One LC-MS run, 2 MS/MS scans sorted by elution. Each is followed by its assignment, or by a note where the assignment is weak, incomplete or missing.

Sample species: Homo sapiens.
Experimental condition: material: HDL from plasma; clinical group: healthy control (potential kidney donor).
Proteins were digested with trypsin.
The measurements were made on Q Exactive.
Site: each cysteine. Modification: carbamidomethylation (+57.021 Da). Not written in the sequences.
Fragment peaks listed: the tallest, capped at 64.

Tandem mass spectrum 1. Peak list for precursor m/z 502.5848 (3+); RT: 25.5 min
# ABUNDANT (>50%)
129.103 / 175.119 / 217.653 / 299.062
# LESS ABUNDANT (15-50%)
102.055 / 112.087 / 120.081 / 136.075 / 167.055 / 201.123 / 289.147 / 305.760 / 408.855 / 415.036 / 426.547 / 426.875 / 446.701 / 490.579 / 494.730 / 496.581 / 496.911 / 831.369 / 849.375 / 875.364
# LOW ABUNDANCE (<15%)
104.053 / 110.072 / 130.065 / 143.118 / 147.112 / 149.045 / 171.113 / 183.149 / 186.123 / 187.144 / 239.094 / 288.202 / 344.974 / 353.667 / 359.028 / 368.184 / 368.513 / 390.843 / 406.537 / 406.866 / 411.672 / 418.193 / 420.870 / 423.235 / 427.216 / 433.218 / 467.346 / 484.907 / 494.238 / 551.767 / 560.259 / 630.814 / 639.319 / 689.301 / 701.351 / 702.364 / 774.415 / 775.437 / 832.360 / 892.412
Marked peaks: none made
Putative peptide: no confident match

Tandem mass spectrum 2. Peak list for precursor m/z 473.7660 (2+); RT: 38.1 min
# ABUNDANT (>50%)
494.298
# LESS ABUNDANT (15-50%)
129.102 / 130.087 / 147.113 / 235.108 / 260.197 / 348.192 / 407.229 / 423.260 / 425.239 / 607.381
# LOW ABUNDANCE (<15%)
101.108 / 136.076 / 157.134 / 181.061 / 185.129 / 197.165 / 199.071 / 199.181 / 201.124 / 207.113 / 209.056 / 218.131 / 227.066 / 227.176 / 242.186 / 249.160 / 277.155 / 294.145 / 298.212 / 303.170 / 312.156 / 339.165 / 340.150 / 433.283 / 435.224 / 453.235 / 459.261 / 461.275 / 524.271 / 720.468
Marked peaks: 147.113 -> y1+ +K, 494.298 -> y4+ +LAY, 607.381 -> y5+ +L, 340.150 -> b3+ +[-17.0265]-QVE, 453.235 -> b4+ +L, 129.102 -> y1-H2O+, 130.087 -> y1-NH3+, 435.224 -> b4-H2O+, 312.156 -> a3+, 425.239 -> a4+, 157.134 -> int(LA-CO), 185.129 -> int(LA), 199.181 -> int(LL-CO), 207.113 -> int(AY-CO), 227.176 -> int(LL), 235.108 -> int(AY), 298.212 -> int(LLA), 348.192 -> int(LAY), 461.275 -> int(LLAY), 101.108 -> imm. K, 136.076 -> imm. Y
Putative peptide: [-17.0265]-QVELLAYK - 0.25